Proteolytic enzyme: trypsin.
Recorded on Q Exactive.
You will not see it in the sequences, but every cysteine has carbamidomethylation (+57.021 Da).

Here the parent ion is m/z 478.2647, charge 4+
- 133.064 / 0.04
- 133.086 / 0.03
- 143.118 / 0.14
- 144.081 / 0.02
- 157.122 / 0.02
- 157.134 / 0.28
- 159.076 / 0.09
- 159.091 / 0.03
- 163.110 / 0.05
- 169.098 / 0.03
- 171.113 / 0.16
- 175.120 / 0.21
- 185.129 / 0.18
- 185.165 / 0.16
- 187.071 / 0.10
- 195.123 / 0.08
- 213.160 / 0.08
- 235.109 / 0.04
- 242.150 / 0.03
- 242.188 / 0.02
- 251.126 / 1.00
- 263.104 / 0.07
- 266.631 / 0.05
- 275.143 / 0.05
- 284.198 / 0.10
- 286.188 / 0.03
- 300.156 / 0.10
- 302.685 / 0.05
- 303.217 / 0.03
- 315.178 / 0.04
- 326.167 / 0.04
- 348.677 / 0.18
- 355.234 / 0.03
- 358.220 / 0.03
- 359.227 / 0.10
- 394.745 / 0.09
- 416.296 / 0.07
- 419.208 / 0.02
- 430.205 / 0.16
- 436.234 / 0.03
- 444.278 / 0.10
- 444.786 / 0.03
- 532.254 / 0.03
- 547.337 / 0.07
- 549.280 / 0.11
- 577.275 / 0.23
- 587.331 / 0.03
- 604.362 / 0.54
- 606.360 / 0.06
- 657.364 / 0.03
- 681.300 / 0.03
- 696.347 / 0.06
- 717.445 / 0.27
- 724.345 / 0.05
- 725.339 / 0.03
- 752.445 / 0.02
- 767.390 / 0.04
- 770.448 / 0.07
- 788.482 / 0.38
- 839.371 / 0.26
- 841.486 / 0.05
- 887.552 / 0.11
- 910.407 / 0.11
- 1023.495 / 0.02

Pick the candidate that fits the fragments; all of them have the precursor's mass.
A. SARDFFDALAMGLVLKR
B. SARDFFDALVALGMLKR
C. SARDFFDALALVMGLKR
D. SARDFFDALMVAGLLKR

B, SARDFFDALVALGMLKR. A count of matched b and y ions gives 13 for A, 20 for B, 15 for C and 13 for D.

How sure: 99%
Matched peaks: 604.362 [y(5)], 788.482 [y(7)], 157.134 [int(AL-CO)], 717.445 [y(6)], 839.371 [b(7)], 577.275 [b(5)], 175.120 [y(1)], 185.129 [int(AL)], 430.205 [b(4)], 185.165 [int(LV-CO)], 171.113 [int(VA)], 143.118 [int(VA-CO)], 549.280 [a(5)], 910.407 [b(8)], 887.552 [y(8)], 359.227 [y(6)^2], 444.278 [y(8)^2], 284.198 [int(ALV)], 300.156 [int(DAL)], 187.071 [int(DA)], 394.745 [y(7)^2], 159.076 [b(2)], 213.160 [int(LV)], 547.337 [y(4)], 416.296 [y(3)], 263.104 [int(DF)], 696.347 [a(6)], 302.685 [y(5)^2], 724.345 [b(6)], 315.178 [b(3)], 235.109 [int(DF-CO)], 587.331 [y(5)-NH3], 242.150 [int(ALG)], 303.217 [y(2)], 286.188 [y(2)-NH3], 355.234 [int(ALVA)], 1023.495 [b(9)], 419.208 [int(RDF)], 242.188 [int(LK)]